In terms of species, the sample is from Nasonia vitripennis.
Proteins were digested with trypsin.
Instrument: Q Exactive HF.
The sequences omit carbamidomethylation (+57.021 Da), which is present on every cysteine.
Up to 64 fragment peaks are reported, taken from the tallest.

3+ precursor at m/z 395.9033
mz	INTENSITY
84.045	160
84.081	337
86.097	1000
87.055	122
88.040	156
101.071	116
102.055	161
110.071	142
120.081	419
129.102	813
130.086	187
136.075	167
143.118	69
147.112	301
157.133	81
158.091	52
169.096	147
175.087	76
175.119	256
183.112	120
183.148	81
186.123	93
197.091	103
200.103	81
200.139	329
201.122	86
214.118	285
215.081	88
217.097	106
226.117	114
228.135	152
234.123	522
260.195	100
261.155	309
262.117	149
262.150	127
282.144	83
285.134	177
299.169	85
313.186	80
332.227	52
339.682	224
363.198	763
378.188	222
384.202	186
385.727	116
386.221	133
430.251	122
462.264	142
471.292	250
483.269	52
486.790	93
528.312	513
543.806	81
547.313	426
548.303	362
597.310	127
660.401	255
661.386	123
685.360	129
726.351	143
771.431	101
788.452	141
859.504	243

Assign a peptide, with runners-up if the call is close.
- VNLAQLSQGKK: almost certain

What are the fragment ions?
[(147.11, "y1"), (332.23, "y3"), (547.31, "y5"), (660.40, "y6"), (788.45, "y7"), (859.50, "y8"), (430.25, "y8^2+"), (486.79, "y9^2+"), (214.12, "b2"), (129.10, "y1-H2O"), (130.09, "y1-NH3"), (771.43, "y7-NH3"), (385.73, "y7-H2O^2+"), (386.22, "y7-NH3^2+"), (197.09, "b2-NH3"), (186.12, "a2"), (299.17, "internal-NLA"), (313.19, "internal-LAQ"), (84.05, "imm. Q-NH3"), (84.08, "imm. K-NH3"), (86.10, "imm. L/I"), (87.06, "imm. N"), (101.07, "imm. Q")]
Apparently also in the isolation window: FHVVNEVTSR, 3+, precursor 396.54. Ions: y1 175.12, y2 262.15, b2 285.13, y3 363.20, b3 384.20, y4 462.26, b4 483.27, b5 597.31, b6 726.35